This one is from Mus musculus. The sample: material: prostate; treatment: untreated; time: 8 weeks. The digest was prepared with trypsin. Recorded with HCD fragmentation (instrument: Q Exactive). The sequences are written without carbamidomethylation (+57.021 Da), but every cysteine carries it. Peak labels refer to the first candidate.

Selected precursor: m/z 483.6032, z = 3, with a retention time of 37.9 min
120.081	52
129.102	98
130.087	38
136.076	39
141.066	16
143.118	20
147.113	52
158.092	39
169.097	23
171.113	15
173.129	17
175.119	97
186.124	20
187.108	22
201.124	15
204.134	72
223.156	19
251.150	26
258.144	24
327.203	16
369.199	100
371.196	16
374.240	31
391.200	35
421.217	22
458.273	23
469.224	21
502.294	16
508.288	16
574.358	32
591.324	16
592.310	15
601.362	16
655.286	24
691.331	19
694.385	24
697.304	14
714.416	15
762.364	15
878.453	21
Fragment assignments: 147.113 y1 +K, 204.134 y2 +G, 374.240 y4 +GL, 574.358 y6 +SL, 691.331 b6, 762.364 b7 +A, 129.102 y1-H2O, 130.087 y1-NH3, 186.124 y2-H2O, 187.108 y2-NH3, 158.092 a2, 258.144 SLG internal
Sequence: NAHRPDAISLGLGK
Conf.: 0.90
Calculated mass: 1447.7896 Da | Intensity explained: 38% | Cleavages seen: 6 of 13 | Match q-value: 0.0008 | Protein: Urokinase-type plasminogen activator (Plau, P06869) | Residues: 106-119 | Protein's organism: Mus musculus